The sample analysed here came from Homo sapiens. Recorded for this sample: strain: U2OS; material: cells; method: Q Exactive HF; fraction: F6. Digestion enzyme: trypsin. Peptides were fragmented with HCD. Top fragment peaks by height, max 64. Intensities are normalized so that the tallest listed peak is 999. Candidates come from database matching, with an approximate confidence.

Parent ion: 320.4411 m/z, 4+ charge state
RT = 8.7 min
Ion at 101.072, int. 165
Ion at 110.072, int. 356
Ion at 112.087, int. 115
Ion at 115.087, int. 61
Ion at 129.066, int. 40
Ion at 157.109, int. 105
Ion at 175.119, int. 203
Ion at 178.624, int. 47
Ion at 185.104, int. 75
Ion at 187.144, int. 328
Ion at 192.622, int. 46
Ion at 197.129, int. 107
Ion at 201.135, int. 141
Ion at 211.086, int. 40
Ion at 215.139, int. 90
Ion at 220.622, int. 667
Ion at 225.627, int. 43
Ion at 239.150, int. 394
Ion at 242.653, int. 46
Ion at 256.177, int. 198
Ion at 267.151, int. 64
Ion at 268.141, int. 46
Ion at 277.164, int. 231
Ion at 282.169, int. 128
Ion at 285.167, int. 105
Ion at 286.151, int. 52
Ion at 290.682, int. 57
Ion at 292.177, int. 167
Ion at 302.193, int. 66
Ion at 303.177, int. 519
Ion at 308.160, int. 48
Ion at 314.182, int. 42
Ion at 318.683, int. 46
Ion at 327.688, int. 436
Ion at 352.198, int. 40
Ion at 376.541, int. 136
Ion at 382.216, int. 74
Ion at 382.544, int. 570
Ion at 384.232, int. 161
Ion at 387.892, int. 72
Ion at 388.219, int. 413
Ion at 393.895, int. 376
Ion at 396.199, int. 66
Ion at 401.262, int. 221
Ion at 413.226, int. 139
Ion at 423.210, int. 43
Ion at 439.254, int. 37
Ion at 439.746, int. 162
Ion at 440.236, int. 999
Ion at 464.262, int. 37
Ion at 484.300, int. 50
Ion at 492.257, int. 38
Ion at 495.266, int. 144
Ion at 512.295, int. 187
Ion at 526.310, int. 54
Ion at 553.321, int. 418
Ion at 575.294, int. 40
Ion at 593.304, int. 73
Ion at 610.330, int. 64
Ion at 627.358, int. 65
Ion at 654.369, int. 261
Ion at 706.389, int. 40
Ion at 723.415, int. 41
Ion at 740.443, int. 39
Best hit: VRQQLTLHQR (confidence 99%)
Modified residues: none; Mass error: +2.8 ppm; Bonds covered: 9 of 9
Peaks accounted for:
101.072	Q immonium
110.072	H immonium
112.087	R-NH3 immonium
157.109	y1-H2O
175.119	y1
187.144	int(LT-CO)
192.622	b3++
197.129	int(LT-H2O)
215.139	int(LT)
220.622	y3++
239.150	b2-NH3
256.177	b2
277.164	y4++
285.167	y2-H2O
286.151	y2-NH3
303.177	y2
318.683	y5-H2O++
327.688	y5++
352.198	int(TLH)
384.232	b3
393.895	y9+++
413.226	int(RQQ)
423.210	y3-NH3
439.254	y7-H2O++
439.746	y7-NH3++
440.236	y3
484.300	a4
495.266	b4-NH3
512.295	b4
526.310	int(RQQL)
553.321	y4
654.369	y5